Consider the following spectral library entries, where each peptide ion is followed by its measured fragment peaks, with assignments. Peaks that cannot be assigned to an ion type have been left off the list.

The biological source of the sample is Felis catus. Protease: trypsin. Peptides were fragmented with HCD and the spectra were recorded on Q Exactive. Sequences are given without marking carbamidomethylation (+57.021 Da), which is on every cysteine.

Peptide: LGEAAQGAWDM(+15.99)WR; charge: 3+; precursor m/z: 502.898
159.092 / 100 <immonium W>
623.259 / 48 <y4+>
258.108 / 45 <int(GEA)>
745.341 / 44 <y5-CH4SO+>
809.339 / 39 <y5+>
559.263 / 35 <y4-CH4SO+>
175.119 / 34 <y1+>
101.071 / 33 <immonium Q>
444.234 / 27 <y3-CH4SO+>
442.231 / 27 <b5+>
171.113 / 25 <b2+>
371.191 / 23 <b4+>
508.236 / 20 <y3+>
300.154 / 15 <b3+>
329.145 / 14 <int(GEAA)>
937.393 / 14 <y7+>
396.659 / 13 <y5-NH3++>
627.309 / 13 <b7+>
143.118 / 12 <a2+>
361.200 / 12 <y2+>
414.233 / 11 <a5+>
405.174 / 10 <y5++>
102.055 / 8 <immonium E>
424.220 / 8 <b5-H2O+>
257.125 / 8 <int(AQG)>
P(correct): 99%

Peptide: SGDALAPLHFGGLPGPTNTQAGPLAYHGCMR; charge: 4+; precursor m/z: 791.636
260.087 / 100 <b3+>
643.302 / 99 <y18+++>
964.447 / 66 <y18++>
1236.644 / 61 <b13+>
331.124 / 58 <b4+>
523.211 / 45 <y4+>
1161.529 / 45 <y10+>
823.333 / 42 <y6+>
660.270 / 40 <y5+>
145.061 / 31 <b2+>
581.267 / 31 <y10++>
110.071 / 30 <immonium H>
1104.500 / 30 <y9+>
136.076 / 29 <immonium Y>
591.944 / 29 <y16+++>
552.757 / 26 <y9++>
1232.576 / 25 <y11+>
330.638 / 25 <y5++>
894.371 / 25 <y7+>
426.201 / 22 <b5-H2O+>
1123.555 / 22 <b12+>
175.120 / 21 <y1+>
616.786 / 20 <y11++>
444.209 / 20 <b5+>
887.412 / 20 <y16++>
788.363 / 19 <y14++>
120.081 / 19 <immonium F>
915.915 / 17 <y17++>
955.938 / 17 <y18-NH3++>
155.081 / 16 <int(PG)>
515.247 / 16 <b6+>
731.332 / 15 <y13++>
313.116 / 15 <b4-H2O+>
P(correct): 99%